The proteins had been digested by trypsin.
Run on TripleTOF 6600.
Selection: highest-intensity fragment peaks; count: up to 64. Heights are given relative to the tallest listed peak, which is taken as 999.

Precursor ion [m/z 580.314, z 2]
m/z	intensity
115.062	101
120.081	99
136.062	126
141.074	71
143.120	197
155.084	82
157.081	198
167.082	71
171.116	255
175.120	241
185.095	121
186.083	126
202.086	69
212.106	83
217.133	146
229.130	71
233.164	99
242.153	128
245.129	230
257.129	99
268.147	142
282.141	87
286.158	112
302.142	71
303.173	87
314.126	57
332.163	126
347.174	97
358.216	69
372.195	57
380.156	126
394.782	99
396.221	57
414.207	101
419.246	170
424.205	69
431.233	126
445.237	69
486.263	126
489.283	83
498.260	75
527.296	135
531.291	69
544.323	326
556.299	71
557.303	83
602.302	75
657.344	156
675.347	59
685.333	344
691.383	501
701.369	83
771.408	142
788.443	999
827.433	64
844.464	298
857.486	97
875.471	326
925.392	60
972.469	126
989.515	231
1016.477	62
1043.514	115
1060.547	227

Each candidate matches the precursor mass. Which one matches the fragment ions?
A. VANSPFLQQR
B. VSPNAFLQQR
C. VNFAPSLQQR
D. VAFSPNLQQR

Best fit: A

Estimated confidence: 99%
Ion assignments: 788.443 [y6]; 691.383 [y5]; 544.323 [y4]; 875.471 [y7]; 175.120 [y1]; 989.515 [y8]; 245.129 [internal-PF]; 1060.547 [y9]; 143.120 [a2]; 217.133 [internal-PF-28]; 771.408 [y6-17]; 527.296 [y4-17]; 431.233 [y3]; 486.263 [y8-18^2+]; 332.163 [internal-SPF]; 1043.514 [y9-17]; 414.207 [y3-17]; 120.081 [imm(F)]; 303.173 [y2]